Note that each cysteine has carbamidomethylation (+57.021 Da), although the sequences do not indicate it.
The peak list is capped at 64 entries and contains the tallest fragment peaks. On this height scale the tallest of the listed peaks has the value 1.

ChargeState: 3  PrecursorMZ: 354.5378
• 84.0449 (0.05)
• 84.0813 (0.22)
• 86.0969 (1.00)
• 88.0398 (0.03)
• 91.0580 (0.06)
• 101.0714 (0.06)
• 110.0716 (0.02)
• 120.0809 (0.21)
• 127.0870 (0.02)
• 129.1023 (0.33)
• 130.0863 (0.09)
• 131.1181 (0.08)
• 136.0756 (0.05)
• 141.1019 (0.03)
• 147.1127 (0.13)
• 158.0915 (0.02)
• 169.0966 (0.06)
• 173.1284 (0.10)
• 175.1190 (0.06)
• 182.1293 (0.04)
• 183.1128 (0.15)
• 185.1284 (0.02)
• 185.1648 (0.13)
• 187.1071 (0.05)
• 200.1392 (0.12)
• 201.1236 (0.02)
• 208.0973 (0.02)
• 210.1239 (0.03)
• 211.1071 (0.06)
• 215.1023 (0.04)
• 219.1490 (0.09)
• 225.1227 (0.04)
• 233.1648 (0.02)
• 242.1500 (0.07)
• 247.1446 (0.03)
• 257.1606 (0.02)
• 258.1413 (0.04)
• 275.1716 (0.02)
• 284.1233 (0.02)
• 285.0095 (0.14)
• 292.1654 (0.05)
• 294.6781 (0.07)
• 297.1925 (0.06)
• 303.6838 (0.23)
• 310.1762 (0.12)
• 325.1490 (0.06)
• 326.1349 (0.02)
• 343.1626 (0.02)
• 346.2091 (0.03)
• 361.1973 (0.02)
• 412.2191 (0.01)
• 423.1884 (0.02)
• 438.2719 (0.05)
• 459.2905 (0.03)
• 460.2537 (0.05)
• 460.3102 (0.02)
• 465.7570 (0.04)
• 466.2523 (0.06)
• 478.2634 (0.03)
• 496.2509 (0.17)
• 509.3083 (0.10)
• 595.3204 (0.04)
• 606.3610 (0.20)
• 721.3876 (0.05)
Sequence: IQVDPAKYK
Conf.: near certain
PTMs: none
Chemical formula: C49H80N12O14
Error: -0.1 ppm
Share of listed intensity explained: 65%
Bond coverage: 7 of 8
Neutral mass: 1060.592 Da
Stretches of unproven order: I1-Q2
Fragment assignments:
Q-NH3 immonium 84.0449
K-NH3 immonium 84.0813
L/I immonium 86.0969
D immonium 88.0398
Q immonium 101.0714
y1-H2O 129.1023
y1-NH3 130.0863
Y immonium 136.0756
int PA-CO 141.1019
y1 147.1127
int PA 169.0966
int VD-CO 187.1071
int AK 200.1392
int VD 215.1023
b2-NH3 225.1227
b2 242.1500
int DPA 284.1233
y2-H2O 292.1654
int PAK 297.1925
y5++ 303.6838
y2 310.1762
int QVD 343.1626
y6++ 361.1973
int DPAK 412.2191
y3 438.2719
int PAKY 460.2537
y8-H2O++ 465.7570
y8-NH3++ 466.2523
y4 509.3083
y5 606.3610
y6 721.3876

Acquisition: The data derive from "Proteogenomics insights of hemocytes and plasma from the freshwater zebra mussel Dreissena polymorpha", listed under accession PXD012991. The analysed material came from Dreissena polymorpha. Digestion was done with trypsin. Recorded on Q Exactive.